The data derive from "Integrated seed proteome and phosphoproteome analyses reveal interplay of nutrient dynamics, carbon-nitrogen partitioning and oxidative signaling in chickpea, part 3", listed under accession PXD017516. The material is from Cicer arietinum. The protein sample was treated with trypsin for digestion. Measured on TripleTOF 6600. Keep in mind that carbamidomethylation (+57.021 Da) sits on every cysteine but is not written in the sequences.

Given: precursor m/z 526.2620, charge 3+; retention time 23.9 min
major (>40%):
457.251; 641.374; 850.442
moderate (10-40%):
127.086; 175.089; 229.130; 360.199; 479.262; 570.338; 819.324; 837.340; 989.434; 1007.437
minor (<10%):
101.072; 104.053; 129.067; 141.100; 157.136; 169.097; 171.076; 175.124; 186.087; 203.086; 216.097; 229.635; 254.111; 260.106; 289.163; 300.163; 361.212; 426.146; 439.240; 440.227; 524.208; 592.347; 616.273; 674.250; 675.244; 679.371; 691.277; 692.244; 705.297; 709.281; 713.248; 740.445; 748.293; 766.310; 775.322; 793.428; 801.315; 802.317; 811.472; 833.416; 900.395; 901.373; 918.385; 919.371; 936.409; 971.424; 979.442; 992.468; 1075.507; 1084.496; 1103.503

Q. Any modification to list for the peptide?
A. None.

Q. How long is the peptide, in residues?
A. Length: 17 residues.

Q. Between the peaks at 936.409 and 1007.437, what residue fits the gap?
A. Gap: 71.028 | Match: alanine (A) | Residue mass: 71.037

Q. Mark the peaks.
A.
y(3) +GGR	289.163
y(4) +A	360.199
y(5) +P	457.251
y(5)++	229.130
y(6) +L	570.338
y(7) +A	641.374
y(8) +V	740.445
y(9) +A	811.472
b(2) +GA	129.067
b(3) +S	216.097
b(8)	766.310
b(9) +A	837.340
b(10) +V	936.409
b(11) +A	1007.437
y(5)-NH3	440.227
b(8)-H2O	748.293
b(9)-H2O	819.324
b(10)-H2O	918.385
b(10)-NH3	919.371
b(11)-H2O	989.434
b(12)-NH3	1103.503
a(2)	101.072
PA internal	169.097
NA internal	186.087

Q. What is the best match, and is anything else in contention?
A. GASTGYDNAVALPAGGR
Posterior probability: 0.99

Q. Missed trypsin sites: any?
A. No missed cleavages.

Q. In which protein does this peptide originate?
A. 33 kDa subunit of oxygen evolving system of photosystem II (LOC101502182, A0A3Q7K742), residues 244 to 260.